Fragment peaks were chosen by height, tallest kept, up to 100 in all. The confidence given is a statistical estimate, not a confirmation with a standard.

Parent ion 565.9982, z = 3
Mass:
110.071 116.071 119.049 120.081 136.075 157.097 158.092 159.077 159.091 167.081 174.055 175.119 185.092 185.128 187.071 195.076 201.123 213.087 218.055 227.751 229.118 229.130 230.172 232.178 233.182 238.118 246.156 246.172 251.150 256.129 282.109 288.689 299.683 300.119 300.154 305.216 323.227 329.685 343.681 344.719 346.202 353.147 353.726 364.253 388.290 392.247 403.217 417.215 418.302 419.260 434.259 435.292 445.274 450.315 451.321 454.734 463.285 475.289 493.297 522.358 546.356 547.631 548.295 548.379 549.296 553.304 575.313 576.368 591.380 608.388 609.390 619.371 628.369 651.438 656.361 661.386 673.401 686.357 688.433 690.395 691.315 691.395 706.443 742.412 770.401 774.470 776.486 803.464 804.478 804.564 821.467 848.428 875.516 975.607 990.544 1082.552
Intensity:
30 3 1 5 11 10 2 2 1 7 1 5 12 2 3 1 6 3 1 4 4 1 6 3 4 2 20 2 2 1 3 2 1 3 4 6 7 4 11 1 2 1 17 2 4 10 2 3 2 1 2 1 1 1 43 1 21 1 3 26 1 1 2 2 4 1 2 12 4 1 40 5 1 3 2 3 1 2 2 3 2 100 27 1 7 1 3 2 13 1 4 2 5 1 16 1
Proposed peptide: [+304.2071]-SALDLADPSAK[+304.2071]
Probability correct: 99%
Close rivals: -
Mods: a TMTpro tag on the N-terminus and a TMTpro tag on K11
Elemental formula: C62[13C]14H128N14[15N]4O24
Calculated mass: 1694.9700 Da
Precursor error: +1.6 ppm
Bonds covered: 10 of 10
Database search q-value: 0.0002
Taxon: Homo sapiens
Measured neutral mass: 1694.973 Da
Residues the ladder does not order: none
Ions assigned:
ion	m/z
PS-CO internal	157.097
SA internal	159.077
PS-H2O internal	167.081
PS internal	185.092
AL internal	185.128
AD internal	187.071
LD-CO internal	201.123
DP internal	213.087
LD internal	229.118
PSA-H2O internal	238.118
PSA internal	256.129
DPS-H2O internal	282.109
DPS internal	300.119
ALD internal	300.154
tag ion	305.216
y_4-H2O^2	344.719
y_4^2	353.726
a_1	364.253
b_1	392.247
a_2	435.292
b_2-H2O	445.274
y_1	451.321
b_2	463.285
y_2	522.358
a_3	548.379
b_3	576.368
y_3-H2O	591.380
y_3	609.390
y_4-H2O	688.433
b_4	691.395
y_4	706.443
a_5	776.486
y_5-H2O	803.464
b_5	804.478
y_5	821.467
b_6	875.516
b_7	990.544

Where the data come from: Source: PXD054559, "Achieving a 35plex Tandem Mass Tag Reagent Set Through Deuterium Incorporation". This one is from Homo sapiens. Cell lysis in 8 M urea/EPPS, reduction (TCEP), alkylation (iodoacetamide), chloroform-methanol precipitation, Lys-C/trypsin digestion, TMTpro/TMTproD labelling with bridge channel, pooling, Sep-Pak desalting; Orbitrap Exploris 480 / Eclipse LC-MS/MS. The sample: material: cells. Enzyme used for proteolysis: trypsin. The data were collected using HCD fragmentation.